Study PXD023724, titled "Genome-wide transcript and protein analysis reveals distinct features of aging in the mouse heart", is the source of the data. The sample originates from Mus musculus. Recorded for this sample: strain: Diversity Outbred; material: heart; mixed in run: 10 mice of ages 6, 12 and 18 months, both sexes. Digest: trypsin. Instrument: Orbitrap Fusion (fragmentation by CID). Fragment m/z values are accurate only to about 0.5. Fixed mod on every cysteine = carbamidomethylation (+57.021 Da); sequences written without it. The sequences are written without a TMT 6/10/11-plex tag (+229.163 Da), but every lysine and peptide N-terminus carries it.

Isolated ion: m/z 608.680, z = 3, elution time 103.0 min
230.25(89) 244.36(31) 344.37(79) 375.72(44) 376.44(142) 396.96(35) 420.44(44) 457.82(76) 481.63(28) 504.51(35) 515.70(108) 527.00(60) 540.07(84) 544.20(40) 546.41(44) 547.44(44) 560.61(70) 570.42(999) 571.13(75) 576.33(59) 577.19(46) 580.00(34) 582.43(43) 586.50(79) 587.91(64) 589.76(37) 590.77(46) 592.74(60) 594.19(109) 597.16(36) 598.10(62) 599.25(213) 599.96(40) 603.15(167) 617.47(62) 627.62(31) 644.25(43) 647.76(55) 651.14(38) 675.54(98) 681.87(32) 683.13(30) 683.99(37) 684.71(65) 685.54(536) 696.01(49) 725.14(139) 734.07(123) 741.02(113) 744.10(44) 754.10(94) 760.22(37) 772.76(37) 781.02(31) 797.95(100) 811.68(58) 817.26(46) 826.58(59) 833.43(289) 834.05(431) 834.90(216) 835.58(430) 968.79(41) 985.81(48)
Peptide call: NILDSVNVAAAEK and a sodium ion in place of a proton (+21.982 Da), position not fixed by the fragments
Match confidence: good, 90%
Could also be: nothing close
Protein: Mitofusin-1 (Mfn1, Q811U4); Residues: 353-365; Taxon: Mus musculus; Measured neutral mass: 1823.018 Da
Identified fragments: b1+ (344.37) | y1+ (376.44) | y6++ (420.44) | y8++ (527.00) | b3+ or y9++ (570.42) | parent-H2O+++ (603.15) | y11-H2O++ (675.54) | y11++ (684.71) | b4+ (685.54) | b12++ (725.14) | y12++ (741.02) | b7+ (985.81)